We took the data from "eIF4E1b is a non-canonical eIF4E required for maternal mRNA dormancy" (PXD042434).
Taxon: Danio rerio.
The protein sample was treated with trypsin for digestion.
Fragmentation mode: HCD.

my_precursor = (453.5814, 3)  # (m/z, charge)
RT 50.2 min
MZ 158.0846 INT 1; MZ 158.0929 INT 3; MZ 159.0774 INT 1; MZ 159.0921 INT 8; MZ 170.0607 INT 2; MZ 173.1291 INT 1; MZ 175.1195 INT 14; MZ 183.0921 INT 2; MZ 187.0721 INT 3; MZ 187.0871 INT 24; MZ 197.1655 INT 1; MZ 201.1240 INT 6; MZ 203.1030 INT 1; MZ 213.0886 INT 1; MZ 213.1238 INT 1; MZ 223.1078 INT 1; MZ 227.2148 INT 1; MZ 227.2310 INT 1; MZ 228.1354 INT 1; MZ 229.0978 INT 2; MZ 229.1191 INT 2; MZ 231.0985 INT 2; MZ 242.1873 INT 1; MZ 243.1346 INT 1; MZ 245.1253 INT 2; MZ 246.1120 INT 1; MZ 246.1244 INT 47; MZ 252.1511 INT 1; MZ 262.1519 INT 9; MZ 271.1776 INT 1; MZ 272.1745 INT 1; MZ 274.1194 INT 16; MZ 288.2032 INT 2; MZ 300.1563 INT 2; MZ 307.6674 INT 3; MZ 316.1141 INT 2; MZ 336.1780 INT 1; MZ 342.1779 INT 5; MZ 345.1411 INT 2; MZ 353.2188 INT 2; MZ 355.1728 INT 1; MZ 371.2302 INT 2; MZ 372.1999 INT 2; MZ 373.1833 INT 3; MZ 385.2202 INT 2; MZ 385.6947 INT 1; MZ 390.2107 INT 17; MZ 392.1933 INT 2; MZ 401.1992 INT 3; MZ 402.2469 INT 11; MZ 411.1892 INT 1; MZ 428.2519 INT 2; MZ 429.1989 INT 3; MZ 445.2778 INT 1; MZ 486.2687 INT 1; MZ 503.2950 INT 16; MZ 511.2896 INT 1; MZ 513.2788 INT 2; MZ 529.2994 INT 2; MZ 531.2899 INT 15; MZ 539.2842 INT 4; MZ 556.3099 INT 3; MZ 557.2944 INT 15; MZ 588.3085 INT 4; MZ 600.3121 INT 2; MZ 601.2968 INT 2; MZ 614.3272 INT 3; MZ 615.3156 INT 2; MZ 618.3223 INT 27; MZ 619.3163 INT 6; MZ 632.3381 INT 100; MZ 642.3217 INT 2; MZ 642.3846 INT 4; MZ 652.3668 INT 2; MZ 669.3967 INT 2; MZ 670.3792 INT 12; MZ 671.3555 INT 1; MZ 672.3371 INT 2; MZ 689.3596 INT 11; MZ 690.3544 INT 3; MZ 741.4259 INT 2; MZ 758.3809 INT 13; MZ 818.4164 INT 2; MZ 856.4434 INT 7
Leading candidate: KLEGQ[+0.9840]LADLQSR, 98%
Mods: deamidation on Q5; Calculated monoisotopic mass: 1357.7201 Da; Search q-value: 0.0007; Neutral mass: 1357.722 Da; Residues the ladder does not order: K1-L2
Interpreted peaks: 158.0929: y1-17 | 175.1195: y1 | 242.1873: b2 | 245.1253: y2-17 | 252.1511: y4^2 | 262.1519: y2 | 300.1563: int. LEG | 316.1141: int. EGQ[+0.9840] | 336.1780: y6-18^2 | 353.2188: b3-18 | 371.2302: b3 | 372.1999: y3-18 | 373.1833: y3-17 | 390.2107: y3 | 428.2519: b4 | 429.1989: int. LEGQ[+0.9840] | 486.2687: y4-17 | 503.2950: y4 | 529.2994: a5 | 539.2842: b5-18 | 557.2944: b5 | 600.3121: y5-18 | 601.2968: y5-17 | 618.3223: y5 | 642.3846: a6 | 652.3668: b6-18 | 670.3792: b6 | 671.3555: y6-18 | 672.3371: y6-17 | 689.3596: y6 | 856.4434: b8